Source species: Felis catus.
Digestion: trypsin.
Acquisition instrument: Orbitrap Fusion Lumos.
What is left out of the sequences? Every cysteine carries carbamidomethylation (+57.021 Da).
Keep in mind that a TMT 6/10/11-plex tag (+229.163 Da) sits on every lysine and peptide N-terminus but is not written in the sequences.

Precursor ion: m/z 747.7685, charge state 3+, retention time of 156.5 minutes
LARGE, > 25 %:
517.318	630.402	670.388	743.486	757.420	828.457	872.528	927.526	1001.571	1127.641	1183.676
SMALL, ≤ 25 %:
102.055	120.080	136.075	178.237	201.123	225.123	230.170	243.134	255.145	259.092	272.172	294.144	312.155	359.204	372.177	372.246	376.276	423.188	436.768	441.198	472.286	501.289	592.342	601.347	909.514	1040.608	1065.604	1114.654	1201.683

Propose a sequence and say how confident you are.
1) SSIIIEELSLVASPTLSPR (confidence 0.99)

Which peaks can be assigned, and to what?
272.172 -> y2+; 359.204 -> y3+; 472.286 -> y4+; 670.388 -> y6+; 757.420 -> y7+; 828.457 -> y8+; 927.526 -> y9+; 1040.608 -> y10+; 1127.641 -> y11+; 517.318 -> b3+; 630.402 -> b4+; 743.486 -> b5+; 872.528 -> b6+; 1001.571 -> b7+; 1114.654 -> b8+; 1201.683 -> b9+; 255.145 -> y2-NH3+; 909.514 -> y9-H2O+; 1183.676 -> b9-H2O+; 201.123 -> int SI; 225.123 -> int IE-H2O; 243.134 -> int IE; 259.092 -> int EE; 372.177 -> int IEE; 102.055 -> imm(E); 230.170 -> whole tag

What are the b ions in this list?
b3, b4, b5, b6, b7, b8 and b9.